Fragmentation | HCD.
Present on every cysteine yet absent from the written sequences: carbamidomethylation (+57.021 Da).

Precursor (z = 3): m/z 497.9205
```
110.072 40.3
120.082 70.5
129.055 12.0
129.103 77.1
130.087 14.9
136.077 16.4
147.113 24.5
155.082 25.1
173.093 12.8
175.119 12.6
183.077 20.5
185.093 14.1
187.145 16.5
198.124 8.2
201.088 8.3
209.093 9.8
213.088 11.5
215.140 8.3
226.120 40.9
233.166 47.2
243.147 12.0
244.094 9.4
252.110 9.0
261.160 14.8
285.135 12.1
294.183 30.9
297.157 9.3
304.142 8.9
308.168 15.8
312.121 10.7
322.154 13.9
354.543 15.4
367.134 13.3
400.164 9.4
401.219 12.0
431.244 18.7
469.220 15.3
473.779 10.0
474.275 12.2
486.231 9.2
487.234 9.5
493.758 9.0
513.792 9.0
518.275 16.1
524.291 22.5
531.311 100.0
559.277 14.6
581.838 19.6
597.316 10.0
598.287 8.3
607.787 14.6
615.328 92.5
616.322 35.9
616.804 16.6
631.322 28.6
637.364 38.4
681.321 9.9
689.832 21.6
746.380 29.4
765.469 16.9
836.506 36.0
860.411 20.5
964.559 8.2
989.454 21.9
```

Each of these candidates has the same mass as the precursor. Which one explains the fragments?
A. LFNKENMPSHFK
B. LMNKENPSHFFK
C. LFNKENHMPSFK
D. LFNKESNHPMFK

Best fit: A
Counting the matched b and y ions gives 12 for A, 4 for B, 8 for C and 7 for D.

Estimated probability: 0.99
Annotated peaks: 110.072 -> imm(H), 120.082 -> imm(F), 129.103 -> y1-H2O, 130.087 -> y1-NH3, 147.113 -> y1, 185.093 -> internal-PS, 233.166 -> a2, 243.147 -> b2-H2O, 244.094 -> internal-EN, 261.160 -> b2, 285.135 -> internal-HF, 294.183 -> y2, 304.142 -> internal-PSH-H2O, 308.168 -> y5++, 322.154 -> internal-PSH, 431.244 -> y3, 469.220 -> internal-PSHF, 486.231 -> internal-NKEN, 518.275 -> y4, 559.277 -> y9++, 597.316 -> y5-H2O, 607.787 -> y10-NH3++, 615.328 -> y5, 681.321 -> y11-NH3++, 689.832 -> y11++, 746.380 -> b6, 860.411 -> y7, 989.454 -> y8